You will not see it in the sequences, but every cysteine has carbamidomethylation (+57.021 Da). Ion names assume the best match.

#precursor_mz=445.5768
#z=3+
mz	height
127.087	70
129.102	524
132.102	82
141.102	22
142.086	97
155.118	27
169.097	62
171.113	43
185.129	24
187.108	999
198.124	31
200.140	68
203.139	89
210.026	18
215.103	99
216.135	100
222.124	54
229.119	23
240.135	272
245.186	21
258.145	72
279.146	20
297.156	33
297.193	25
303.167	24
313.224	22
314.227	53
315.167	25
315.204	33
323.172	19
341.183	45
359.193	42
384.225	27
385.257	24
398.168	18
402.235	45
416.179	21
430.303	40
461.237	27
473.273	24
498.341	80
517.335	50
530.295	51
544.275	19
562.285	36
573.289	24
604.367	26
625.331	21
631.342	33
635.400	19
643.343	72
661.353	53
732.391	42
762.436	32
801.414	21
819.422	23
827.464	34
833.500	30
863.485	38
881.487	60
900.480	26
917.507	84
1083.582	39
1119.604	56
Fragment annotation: 132.102 y1; 203.139 y2; 430.303 y4; 517.335 y5; 604.367 y6; 762.436 y8; 863.485 y9; 215.103 b2; 573.289 b5; 185.129 y2-H2O; 187.108 a2; 297.193 SKV-H2O internal; 303.167 SSK internal; 315.204 SKV internal; 341.183 EKT-H2O internal; 359.193 EKT internal; 402.235 SSKV internal
Rank 1: DVEKTTGSSKVAL
Match confidence: 99%
Competing matches: none in contention
Calculated monoisotopic mass: 1333.7089 Da; Matched intensity: 40%; From protein: U3 small nucleolar RNA-associated protein 15 homolog (CELE_Y23H5B.5, Q9N477); Protein's organism: Caenorhabditis elegans

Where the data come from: The analysed material came from Caenorhabditis elegans. The sample: strain: syp-4::ha(ie29); gfp::cosa-1(meIs8); genotype: HA-tagged SYP-4, GFP-tagged COSA-1; material: meiotic nuclei from germline; time: young adult (48 hours after L1); medium: peptone-enriched nematode growth medium with E. coli OP50; treatment: bait: anti-HA antibody (SYP-4::HA); extract: anti-HA immunoprecipitation, in-gel digestion. Proteins were subjected to digestion with chymotrypsin.